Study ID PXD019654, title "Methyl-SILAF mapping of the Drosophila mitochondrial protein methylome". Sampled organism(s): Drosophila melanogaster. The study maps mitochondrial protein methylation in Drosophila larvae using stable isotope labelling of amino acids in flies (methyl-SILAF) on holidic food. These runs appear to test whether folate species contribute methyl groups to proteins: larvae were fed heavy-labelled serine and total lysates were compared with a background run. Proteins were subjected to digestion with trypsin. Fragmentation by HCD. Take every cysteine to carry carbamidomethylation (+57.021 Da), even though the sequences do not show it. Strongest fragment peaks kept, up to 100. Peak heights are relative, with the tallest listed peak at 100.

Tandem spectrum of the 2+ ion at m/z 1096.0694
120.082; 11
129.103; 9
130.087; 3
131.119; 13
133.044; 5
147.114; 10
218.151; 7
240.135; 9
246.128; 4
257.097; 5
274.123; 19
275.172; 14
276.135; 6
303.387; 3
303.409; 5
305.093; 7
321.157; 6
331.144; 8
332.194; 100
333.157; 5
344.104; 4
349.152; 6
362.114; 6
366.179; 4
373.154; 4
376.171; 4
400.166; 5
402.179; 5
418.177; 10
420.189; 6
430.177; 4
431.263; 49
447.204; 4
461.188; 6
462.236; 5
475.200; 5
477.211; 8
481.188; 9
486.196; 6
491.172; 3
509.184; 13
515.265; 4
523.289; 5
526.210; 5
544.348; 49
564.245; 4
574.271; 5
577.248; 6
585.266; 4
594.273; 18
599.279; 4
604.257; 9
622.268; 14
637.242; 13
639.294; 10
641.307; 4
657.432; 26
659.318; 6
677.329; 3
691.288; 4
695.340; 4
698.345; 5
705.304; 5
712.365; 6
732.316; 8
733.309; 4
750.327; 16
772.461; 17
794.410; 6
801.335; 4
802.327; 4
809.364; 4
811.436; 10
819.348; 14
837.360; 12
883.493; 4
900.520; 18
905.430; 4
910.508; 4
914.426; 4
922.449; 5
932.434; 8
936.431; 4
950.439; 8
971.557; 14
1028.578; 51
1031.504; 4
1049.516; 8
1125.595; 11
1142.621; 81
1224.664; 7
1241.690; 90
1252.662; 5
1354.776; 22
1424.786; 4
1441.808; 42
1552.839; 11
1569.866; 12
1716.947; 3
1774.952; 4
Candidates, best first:
#1 LCGSGFQSIVNGAQDILVGGAK: 99%
Modified residues: only the fixed ones; Monoisotopic mass: 2190.1103 Da; Precursor error: +6.4 ppm; Bonds covered: 20 of 21; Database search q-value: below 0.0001; Organism: Drosophila melanogaster; Neutral mass: 2190.124 Da; Stretches of unproven order: L1-C2
Fragment assignments: [(147.11, "y1 +K"), (218.15, "y2 +A"), (275.17, "y3 +G"), (332.19, "y4 +G"), (431.26, "y5 +V"), (544.35, "y6 +L"), (657.43, "y7 +I"), (772.46, "y8 +D"), (900.52, "y9 +Q"), (971.56, "y10 +A"), (1028.58, "y11 +G"), (1142.62, "y12 +N"), (1241.69, "y13 +V"), (1354.78, "y14 +I"), (1441.81, "y15 +S"), (1569.87, "y16 +Q"), (1716.95, "y17 +F"), (274.12, "b2 +LC"), (331.14, "b3 +G"), (418.18, "b4 +S"), (475.20, "b5 +G"), (622.27, "b6 +F"), (750.33, "b7 +Q"), (837.36, "b8 +S"), (950.44, "b9 +I"), (1049.52, "b10 +V"), (129.10, "y1-H2O"), (130.09, "y1-NH3"), (883.49, "y9-NH3"), (1125.60, "y12-NH3"), (1224.66, "y13-NH3"), (1424.79, "y15-NH3"), (1552.84, "y16-NH3"), (400.17, "b4-H2O"), (604.26, "b6-H2O"), (732.32, "b7-H2O"), (819.35, "b8-H2O"), (932.43, "b9-H2O"), (1031.50, "b10-H2O"), (246.13, "a2"), (447.20, "a5"), (594.27, "a6"), (809.36, "a8"), (922.45, "a9"), (276.14, "internal FQ"), (305.09, "internal CGS"), (333.16, "internal GFQ"), (349.15, "internal GSGF"), (362.11, "internal CGSG"), (420.19, "internal SGFQ"), (120.08, "imm. F"), (133.04, "imm. C(cam)")]